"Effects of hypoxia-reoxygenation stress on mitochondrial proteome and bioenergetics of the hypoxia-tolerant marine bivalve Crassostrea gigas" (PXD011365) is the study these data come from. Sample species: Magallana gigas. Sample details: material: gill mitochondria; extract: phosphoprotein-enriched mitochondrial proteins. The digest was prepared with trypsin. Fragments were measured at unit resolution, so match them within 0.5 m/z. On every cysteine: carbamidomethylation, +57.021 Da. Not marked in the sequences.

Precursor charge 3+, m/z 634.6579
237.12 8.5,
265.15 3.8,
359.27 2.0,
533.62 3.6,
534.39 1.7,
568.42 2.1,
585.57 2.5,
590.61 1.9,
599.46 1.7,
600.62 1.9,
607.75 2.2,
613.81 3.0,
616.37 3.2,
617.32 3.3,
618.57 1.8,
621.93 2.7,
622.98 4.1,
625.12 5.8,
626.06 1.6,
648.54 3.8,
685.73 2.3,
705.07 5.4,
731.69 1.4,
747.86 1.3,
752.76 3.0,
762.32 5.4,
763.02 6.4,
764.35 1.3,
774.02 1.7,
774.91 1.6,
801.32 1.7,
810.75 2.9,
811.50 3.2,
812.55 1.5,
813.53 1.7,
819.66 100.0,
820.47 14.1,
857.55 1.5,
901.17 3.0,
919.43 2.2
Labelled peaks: y11²⁺ 648.54; y12²⁺ 705.07; y13²⁺ 762.32; y14²⁺ 819.66; y15²⁺ 901.17; b2 265.15; b8-NH3 919.43; a2 237.12
Peptide call: TYNDLDITIEQALQHK - 0.90
Formula: C83H132N22O29 | Theoretical neutral mass: 1900.9531 Da | Precursor mass error: -0.6 ppm | Share of listed intensity explained: 59% | Bonds covered: 5 of 15 | Precursor neutral mass: 1900.952 Da